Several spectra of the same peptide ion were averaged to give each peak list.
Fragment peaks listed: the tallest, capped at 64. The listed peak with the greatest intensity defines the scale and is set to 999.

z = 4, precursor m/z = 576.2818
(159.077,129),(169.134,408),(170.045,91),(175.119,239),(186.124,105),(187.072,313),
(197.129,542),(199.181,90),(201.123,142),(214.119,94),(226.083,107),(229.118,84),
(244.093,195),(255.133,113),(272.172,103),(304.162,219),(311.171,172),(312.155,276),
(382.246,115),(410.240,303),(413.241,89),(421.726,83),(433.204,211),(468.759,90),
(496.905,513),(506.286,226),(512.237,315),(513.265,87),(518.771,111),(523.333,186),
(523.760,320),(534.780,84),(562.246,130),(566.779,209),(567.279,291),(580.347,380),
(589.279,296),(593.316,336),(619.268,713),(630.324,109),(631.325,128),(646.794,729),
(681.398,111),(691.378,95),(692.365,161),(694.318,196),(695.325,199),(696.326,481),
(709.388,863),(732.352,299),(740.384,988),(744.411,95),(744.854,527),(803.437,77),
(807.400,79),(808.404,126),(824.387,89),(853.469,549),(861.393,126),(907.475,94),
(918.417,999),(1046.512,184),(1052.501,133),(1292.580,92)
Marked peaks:
m/z 175.119: y1
m/z 304.162: y2
m/z 433.204: y3
m/z 562.246: y4
m/z 619.268: y5
m/z 732.352: y6
m/z 861.393: y7
m/z 918.417: y8
m/z 1046.512: y9
m/z 523.760: y9++
m/z 589.279: y10++
m/z 1292.580: y11
m/z 646.794: y11++
m/z 696.326: y12++
m/z 744.854: y13++
m/z 496.905: y13+++
m/z 312.155: internal PVD
Interpretation: IM(cam)NVLGEPVDMKGEIGEEER
Confidence: possible
Not ruled out: (cam)-IMNVLGEPVDMKGEIGEEER (possible); IMNVLGE(cam)PVDMKGEIGEEER (unlikely)
Organism: Escherichia coli

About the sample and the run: Sample: Escherichia coli. For these spectra the fragmentation method was HCD.